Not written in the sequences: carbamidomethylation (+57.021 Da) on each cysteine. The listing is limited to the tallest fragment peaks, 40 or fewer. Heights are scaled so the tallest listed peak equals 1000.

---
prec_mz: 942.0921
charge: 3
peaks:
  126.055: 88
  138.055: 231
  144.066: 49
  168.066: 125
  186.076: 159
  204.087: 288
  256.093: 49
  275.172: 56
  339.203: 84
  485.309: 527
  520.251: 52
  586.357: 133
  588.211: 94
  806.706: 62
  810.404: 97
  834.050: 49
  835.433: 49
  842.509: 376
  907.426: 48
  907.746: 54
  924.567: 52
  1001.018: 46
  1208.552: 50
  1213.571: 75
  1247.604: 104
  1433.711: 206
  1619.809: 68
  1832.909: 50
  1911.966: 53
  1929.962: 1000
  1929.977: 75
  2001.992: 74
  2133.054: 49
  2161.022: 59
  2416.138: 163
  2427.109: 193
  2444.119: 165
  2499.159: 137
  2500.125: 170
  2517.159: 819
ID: SRM[Oxidation]SGECAPNVSVSVSTSHTTISGGGSR, probability 90%
Modified residues: oxidation on M3
Formula: C110H186N38O45S2
Theoretical neutral mass: 2823.2876 Da
Share of listed intensity explained: 34%
Bond coverage: 9 of 27
Source protein: Keratin, type II cytoskeletal 1 (KRT1, P04264)
Position in protein: 491-518
Observed mass: 2823.254 Da
Specificity: one end was not made by the enzyme
Order taken from the database: S1-E6, N10-V11, S12-V13, S14-V15, S16-H19, T20-I22, S23-R28
Identified fragments:
* 520.25 = y6
* 810.40 = y17^2+
* 835.43 = y9
* 1001.02 = y21^2+
* 1208.55 = y25-H2O^2+
* 1247.60 = y13
* 1433.71 = y15
* 1619.81 = y17
* 1832.91 = y19
* 1911.97 = y20-H2O
* 1929.96 = y20
* 2161.02 = y22
* 2416.14 = y25-H2O
* 2499.16 = b26-CH4SO

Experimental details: Sample from Gallus gallus. Digestion of the proteins employed trypsin. The data come from LTQ Orbitrap Velos.